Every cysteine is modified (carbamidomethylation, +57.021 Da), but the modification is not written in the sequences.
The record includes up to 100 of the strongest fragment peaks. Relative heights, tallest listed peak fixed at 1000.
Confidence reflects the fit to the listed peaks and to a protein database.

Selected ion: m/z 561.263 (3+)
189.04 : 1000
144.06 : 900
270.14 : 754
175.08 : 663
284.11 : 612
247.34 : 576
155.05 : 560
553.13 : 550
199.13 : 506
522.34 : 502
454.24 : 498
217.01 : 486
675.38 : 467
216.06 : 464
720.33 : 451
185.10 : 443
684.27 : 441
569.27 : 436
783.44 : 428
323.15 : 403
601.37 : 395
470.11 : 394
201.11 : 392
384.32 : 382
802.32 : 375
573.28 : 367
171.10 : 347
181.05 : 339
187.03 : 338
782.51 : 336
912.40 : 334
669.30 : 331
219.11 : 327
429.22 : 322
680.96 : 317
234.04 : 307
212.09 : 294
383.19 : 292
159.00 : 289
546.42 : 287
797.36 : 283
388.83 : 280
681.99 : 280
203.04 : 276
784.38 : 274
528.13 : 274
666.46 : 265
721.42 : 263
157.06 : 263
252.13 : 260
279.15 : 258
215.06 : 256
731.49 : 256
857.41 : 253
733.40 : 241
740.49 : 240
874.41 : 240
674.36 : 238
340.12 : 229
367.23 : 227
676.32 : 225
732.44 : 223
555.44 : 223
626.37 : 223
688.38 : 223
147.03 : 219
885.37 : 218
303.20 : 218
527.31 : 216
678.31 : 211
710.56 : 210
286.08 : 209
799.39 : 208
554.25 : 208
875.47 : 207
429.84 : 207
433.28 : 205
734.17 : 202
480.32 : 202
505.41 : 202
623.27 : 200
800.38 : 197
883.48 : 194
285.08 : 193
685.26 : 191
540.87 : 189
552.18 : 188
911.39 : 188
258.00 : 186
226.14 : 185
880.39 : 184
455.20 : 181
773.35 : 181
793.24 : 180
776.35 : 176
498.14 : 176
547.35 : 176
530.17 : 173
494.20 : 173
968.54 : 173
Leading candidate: DTSQSDK(+8.01)DLDDALDK(+8.01) (0.99)
Modifications: a heavy SILAC label on K7 and a heavy SILAC label on K15 | Share of listed intensity explained: 21% | Bonds covered: 9 of 14 | Species: Homo sapiens | Measured neutral mass: 1680.767 Da | Order not shown by the fragments: D1-T2, S3-K7
Annotation:
y1: 155.05
a2: 189.04
b2: 217.01
y2-H2O: 252.13
y2: 270.14
b3-H2O: 286.08
y3: 383.19
y4: 454.24
y4 isotope: 455.20
prec-H2O(3+): 555.44
y5: 569.27
y6: 684.27
y6 isotope: 685.26
y13(2+): 733.40
y7: 797.36
b8: 885.37
y8: 912.40

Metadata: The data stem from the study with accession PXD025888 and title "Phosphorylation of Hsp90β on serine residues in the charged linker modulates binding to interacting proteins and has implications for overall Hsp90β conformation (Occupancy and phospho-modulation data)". The biological material was derived from Homo sapiens. Data were collected on Orbitrap Fusion. Fragment masses are of low resolution, good to about 0.5 m/z.